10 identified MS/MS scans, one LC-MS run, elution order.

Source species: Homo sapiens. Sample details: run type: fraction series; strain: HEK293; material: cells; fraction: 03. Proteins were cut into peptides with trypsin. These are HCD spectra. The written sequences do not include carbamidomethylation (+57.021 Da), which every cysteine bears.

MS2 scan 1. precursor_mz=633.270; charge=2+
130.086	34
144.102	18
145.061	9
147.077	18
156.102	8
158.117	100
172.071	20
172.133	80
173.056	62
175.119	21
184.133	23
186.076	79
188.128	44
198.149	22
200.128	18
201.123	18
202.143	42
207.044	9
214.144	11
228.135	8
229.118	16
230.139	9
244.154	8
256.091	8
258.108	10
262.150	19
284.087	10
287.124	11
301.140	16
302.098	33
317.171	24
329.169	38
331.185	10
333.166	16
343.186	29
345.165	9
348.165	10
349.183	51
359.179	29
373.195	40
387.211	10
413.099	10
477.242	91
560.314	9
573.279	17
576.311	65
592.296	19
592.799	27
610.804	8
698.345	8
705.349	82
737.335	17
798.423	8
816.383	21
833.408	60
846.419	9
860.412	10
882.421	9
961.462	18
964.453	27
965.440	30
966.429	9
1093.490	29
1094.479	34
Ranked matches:
* [Carbamyl]-Q[Deamidated]EMQEVQSSR (prob. 0.90)
Formula: C48H80N16O22S | Calculated monoisotopic mass: 1264.5354 Da | Share of listed intensity explained: 35% | Protein's organism: Homo sapiens
Peak annotations:
* 145.061 = a1
* 173.056 = b1
* 175.119 = y1
* 262.150 = y2
* 284.087 = b2-H2O
* 302.098 = b2
* 349.183 = y3
* 477.242 = y4
* 576.311 = y5
* 705.349 = y6
* 816.383 = y7-NH3
* 833.408 = y7
* 964.453 = y8
* 1093.490 = y9

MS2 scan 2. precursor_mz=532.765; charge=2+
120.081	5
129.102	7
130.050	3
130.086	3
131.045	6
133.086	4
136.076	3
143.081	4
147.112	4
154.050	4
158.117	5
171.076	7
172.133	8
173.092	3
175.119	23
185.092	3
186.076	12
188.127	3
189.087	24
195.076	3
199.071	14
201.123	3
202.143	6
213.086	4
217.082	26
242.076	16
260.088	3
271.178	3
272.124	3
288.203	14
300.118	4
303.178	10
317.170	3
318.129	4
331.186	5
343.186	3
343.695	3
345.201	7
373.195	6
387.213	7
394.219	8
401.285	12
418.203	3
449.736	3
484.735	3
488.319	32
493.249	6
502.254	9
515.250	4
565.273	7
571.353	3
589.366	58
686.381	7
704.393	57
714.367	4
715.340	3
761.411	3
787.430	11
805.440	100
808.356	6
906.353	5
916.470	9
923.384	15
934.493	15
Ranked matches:
* [Carbamyl]-SETDTSLIR (prob. 0.99)
Formula: C42H73N13O19 | Calculated monoisotopic mass: 1063.5146 Da | Share of listed intensity explained: 68% | Protein's organism: Homo sapiens
Peak annotations:
* 131.045 = b1
* 171.076 = int TS-H2O
* 175.119 = y1
* 189.087 = int TS
* 199.071 = int TD-H2O
* 201.123 = int SL
* 217.082 = int TD
* 242.076 = b2-H2O
* 260.088 = b2
* 271.178 = y2-NH3
* 288.203 = y2
* 300.118 = int TDT-H2O
* 318.129 = int TDT
* 343.695 = y6-H2O++
* 394.219 = y7-H2O++
* 401.285 = y3
* 488.319 = y4
* 571.353 = y5-H2O
* 589.366 = y5
* 686.381 = y6-H2O
* 704.393 = y6
* 787.430 = y7-H2O
* 805.440 = y7
* 916.470 = y8-H2O

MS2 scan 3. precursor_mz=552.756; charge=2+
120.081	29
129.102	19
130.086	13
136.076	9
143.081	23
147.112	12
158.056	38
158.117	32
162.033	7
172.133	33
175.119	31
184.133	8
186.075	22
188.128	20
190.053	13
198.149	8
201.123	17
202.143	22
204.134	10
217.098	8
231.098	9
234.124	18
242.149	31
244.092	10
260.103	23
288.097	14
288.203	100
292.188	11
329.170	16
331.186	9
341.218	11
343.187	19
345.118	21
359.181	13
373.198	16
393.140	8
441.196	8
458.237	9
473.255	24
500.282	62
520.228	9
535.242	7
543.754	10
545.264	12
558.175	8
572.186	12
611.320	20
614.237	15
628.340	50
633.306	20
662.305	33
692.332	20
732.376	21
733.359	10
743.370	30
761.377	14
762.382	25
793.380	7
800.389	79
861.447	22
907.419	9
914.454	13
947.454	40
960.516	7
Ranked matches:
* [Carbamyl]-NFGDQPDIR (prob. 0.99)
Formula: C46H69N15O17 | Calculated monoisotopic mass: 1103.4996 Da | Share of listed intensity explained: 41% | Protein's organism: Homo sapiens
Peak annotations:
* 120.081 = Imm-F
* 158.056 = b1
* 175.119 = y1
* 244.092 = int DQ
* 288.097 = b2-NH3
* 288.203 = y2
* 345.118 = b3-NH3
* 500.282 = y4
* 543.754 = p-H2O++
* 611.320 = y5-NH3
* 628.340 = y5
* 743.370 = y6
* 800.389 = y7
* 947.454 = y8

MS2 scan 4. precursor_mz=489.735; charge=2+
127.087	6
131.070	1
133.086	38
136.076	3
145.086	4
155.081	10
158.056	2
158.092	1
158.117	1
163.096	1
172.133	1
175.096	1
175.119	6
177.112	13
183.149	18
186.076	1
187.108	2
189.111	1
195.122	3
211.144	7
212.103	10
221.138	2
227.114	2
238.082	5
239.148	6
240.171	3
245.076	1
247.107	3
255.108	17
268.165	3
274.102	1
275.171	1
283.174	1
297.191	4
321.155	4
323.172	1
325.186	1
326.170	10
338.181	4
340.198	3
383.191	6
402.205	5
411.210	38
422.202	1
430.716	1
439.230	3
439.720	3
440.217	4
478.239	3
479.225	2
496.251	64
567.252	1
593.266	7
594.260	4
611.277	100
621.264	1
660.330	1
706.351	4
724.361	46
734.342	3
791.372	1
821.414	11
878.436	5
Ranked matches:
* [Carbamyl]-GGPLDGTYR (prob. 0.99)
Formula: C41H63N13O15 | Calculated monoisotopic mass: 977.4567 Da | Share of listed intensity explained: 76% | Protein's organism: Homo sapiens
Peak annotations:
* 127.087 = int GP-CO
* 136.076 = Imm-Y
* 155.081 = int GP
* 158.056 = b2
* 158.092 = y1-NH3
* 175.119 = y1
* 183.149 = int PL-CO
* 211.144 = int PL
* 227.114 = a3
* 255.108 = b3
* 268.165 = int GPL
* 274.102 = int DGT
* 321.155 = y2-NH3
* 326.170 = int PLD
* 338.181 = y2
* 383.191 = int GPLD
* 402.205 = y7-H2O++
* 411.210 = y7++
* 422.202 = y3-NH3
* 430.716 = y8-H2O++
* 439.230 = y3
* 439.720 = y8++
* 478.239 = y4-H2O
* 479.225 = y4-NH3
* 496.251 = y4
* 593.266 = y5-H2O
* 611.277 = y5
* 706.351 = y6-H2O
* 724.361 = y6
* 821.414 = y7
* 878.436 = y8

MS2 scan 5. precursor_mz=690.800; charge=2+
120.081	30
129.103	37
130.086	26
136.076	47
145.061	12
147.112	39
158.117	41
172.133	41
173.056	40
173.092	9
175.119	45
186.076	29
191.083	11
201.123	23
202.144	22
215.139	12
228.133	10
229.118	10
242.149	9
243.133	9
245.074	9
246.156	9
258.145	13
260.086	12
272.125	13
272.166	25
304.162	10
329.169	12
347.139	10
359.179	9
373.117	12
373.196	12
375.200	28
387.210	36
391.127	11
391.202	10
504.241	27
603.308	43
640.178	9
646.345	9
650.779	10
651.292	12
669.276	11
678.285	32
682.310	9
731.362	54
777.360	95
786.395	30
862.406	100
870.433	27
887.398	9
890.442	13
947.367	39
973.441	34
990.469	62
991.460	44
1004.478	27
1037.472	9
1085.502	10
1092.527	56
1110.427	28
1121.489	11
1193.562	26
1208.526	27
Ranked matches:
* [Carbamyl]-ESMQMQVEAER (prob. 0.99)
Formula: C53H89N17O22S2 | Calculated monoisotopic mass: 1379.5809 Da | Share of listed intensity explained: 34% | Protein's organism: Homo sapiens
Peak annotations:
* 145.061 = a1
* 173.056 = b1
* 175.119 = y1
* 260.086 = b2
* 304.162 = y2
* 347.139 = int SMQ
* 373.117 = b3-H2O
* 375.200 = y3
* 391.127 = b3
* 504.241 = y4
* 603.308 = y5
* 731.362 = y6
* 862.406 = y7
* 973.441 = y8-NH3
* 990.469 = y8
* 1121.489 = y9
* 1208.526 = y10

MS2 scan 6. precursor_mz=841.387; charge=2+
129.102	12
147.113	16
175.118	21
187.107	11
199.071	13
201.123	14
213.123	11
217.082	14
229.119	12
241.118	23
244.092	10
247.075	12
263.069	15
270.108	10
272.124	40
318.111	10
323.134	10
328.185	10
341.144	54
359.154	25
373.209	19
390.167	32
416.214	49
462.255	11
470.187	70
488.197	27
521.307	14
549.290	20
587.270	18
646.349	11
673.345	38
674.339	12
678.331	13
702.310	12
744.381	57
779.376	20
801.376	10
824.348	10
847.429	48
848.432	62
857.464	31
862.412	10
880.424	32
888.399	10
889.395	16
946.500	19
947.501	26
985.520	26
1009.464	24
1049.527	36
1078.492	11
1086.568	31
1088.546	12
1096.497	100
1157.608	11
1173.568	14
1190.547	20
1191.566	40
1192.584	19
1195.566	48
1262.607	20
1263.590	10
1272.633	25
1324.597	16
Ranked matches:
* [Acetyl]-DLSEVSETTESTDVK (prob. 0.99)
Formula: C68H112N16O33 | Calculated monoisotopic mass: 1680.7578 Da | Share of listed intensity explained: 22% | Protein's organism: Homo sapiens
Peak annotations:
* 129.102 = y1-H2O
* 147.113 = y1
* 462.255 = y4
* 549.290 = y5
* 678.331 = y6
* 779.376 = y7
* 862.412 = y8-H2O
* 880.424 = y8
* 1009.464 = y9
* 1078.492 = y10-H2O
* 1096.497 = y10
* 1195.566 = y11
* 1324.597 = y12

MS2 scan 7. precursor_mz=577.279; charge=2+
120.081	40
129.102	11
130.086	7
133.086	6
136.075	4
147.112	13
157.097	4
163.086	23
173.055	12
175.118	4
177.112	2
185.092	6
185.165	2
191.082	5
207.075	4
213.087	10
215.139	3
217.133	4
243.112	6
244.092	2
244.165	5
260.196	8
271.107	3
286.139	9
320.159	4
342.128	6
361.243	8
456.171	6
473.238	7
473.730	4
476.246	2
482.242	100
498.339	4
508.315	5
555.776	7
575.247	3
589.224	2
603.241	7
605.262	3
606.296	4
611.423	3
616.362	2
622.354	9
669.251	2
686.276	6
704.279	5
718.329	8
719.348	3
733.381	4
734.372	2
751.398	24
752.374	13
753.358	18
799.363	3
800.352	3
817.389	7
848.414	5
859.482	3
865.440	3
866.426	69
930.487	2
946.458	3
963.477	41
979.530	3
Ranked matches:
* [Carbamyl]-FPDENFTLK (prob. 0.99)
Formula: C53H76N12O17 | Calculated monoisotopic mass: 1152.5451 Da | Share of listed intensity explained: 71% | Protein's organism: Homo sapiens
Peak annotations:
* 120.081 = Imm-F
* 129.102 = y1-H2O
* 130.086 = y1-NH3
* 147.112 = y1
* 163.086 = a1
* 185.092 = int PD-CO
* 191.082 = b1
* 213.087 = int PD
* 215.139 = int TL
* 244.092 = int EN
* 260.196 = y2
* 342.128 = int PDE
* 361.243 = y3
* 456.171 = int PDEN
* 473.238 = y8-H2O++
* 473.730 = y8-NH3++
* 476.246 = int NFTL
* 482.242 = y8++
* 508.315 = y4
* 603.241 = int PDENF
* 622.354 = y5
* 733.381 = y6-H2O
* 734.372 = y6-NH3
* 751.398 = y6
* 848.414 = y7-H2O
* 866.426 = y7
* 946.458 = y8-NH3
* 963.477 = y8

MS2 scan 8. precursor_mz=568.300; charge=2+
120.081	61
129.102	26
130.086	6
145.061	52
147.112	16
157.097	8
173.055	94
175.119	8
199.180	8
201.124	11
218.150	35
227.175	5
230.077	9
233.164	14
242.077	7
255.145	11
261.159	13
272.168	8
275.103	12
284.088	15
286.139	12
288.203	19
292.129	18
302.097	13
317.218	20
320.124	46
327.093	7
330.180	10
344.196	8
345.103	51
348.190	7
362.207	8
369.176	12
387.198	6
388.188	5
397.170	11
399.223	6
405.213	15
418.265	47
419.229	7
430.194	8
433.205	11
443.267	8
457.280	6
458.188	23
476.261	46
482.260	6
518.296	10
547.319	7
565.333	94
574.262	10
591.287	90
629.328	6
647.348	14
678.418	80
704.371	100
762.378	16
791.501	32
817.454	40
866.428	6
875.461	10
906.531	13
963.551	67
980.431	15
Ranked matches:
* [Carbamyl]-EGDLLFTVAK (prob. 0.99)
Formula: C51H82N12O17 | Calculated monoisotopic mass: 1134.5921 Da | Share of listed intensity explained: 58% | Protein's organism: Homo sapiens
Peak annotations:
* 120.081 = Imm-F
* 129.102 = y1-H2O
* 130.086 = y1-NH3
* 145.061 = a1
* 147.112 = y1
* 173.055 = b1
* 199.180 = int LL-CO
* 201.124 = y2-NH3
* 218.150 = y2
* 227.175 = int LL
* 230.077 = b2
* 233.164 = int LF-CO
* 261.159 = int LF
* 286.139 = int GDL
* 317.218 = y3
* 327.093 = b3-H2O
* 330.180 = int FTV-H2O
* 344.196 = int LFT-H2O
* 345.103 = b3
* 348.190 = int FTV
* 362.207 = int LFT
* 399.223 = int GDLL
* 418.265 = y4
* 419.229 = int FTVA
* 430.194 = a4
* 458.188 = b4
* 547.319 = y5-H2O
* 565.333 = y5
* 678.418 = y6
* 791.501 = y7
* 906.531 = y8
* 963.551 = y9

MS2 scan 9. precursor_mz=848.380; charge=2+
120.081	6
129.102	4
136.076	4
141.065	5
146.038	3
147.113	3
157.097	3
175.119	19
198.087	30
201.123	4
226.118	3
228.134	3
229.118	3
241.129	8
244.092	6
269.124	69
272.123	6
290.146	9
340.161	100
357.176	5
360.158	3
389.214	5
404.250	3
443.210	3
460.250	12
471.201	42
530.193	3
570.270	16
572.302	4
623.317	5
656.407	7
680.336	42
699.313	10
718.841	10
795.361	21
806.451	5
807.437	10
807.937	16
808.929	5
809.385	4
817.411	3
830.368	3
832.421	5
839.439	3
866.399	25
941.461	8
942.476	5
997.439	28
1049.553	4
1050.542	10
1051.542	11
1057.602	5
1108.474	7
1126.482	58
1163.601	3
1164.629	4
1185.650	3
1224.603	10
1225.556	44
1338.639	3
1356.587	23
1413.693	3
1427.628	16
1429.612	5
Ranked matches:
* [Carbamyl]-PGAAMVEMADGYAVDR (prob. 0.99)
Formula: C70H110N20O25S2 | Calculated monoisotopic mass: 1694.7392 Da | Share of listed intensity explained: 76% | Protein's organism: Homo sapiens
Peak annotations:
* 136.076 = Imm-Y
* 141.065 = b1
* 175.119 = y1
* 198.087 = b2
* 201.123 = int VE-CO
* 229.118 = int VE
* 241.129 = a3
* 244.092 = int ADG
* 269.124 = b3
* 290.146 = y2
* 340.161 = b4
* 360.158 = int MVE
* 389.214 = y3
* 460.250 = y4
* 471.201 = b5
* 570.270 = b6
* 623.317 = y5
* 680.336 = y6
* 699.313 = b7
* 795.361 = y7
* 866.399 = y8
* 997.439 = y9
* 1108.474 = y10-H2O
* 1126.482 = y10
* 1225.556 = y11
* 1356.587 = y12
* 1427.628 = y13

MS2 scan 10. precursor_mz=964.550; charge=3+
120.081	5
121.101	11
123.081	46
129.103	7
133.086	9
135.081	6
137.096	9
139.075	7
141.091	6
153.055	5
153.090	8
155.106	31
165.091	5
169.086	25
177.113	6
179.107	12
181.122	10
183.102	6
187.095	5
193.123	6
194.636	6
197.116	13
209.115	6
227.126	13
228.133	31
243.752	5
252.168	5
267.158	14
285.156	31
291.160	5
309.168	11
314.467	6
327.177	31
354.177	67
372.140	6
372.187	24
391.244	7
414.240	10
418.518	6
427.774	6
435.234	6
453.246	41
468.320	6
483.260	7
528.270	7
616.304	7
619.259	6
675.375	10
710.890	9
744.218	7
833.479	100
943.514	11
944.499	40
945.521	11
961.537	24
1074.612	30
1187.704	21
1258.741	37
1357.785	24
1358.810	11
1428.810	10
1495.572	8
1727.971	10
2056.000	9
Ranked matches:
* [Carbamyl]-ALGSVGPVDLLVNNAAVALLQPFLEVTK (prob. 0.90)
Formula: C132H219N33O39 | Calculated monoisotopic mass: 2890.6168 Da | Share of listed intensity explained: 49% | Protein's organism: Homo sapiens
Peak annotations:
* 120.081 = Imm-F
* 129.103 = y1-H2O
* 228.133 = b2
* 285.156 = b3
* 354.177 = b4-H2O
* 372.187 = b4
* 453.246 = b5-H2O
* 833.479 = y7
* 943.514 = y8-H2O
* 944.499 = y8-NH3
* 961.537 = y8
* 1074.612 = y9
* 1187.704 = y10
* 1258.741 = y11
* 1727.971 = y16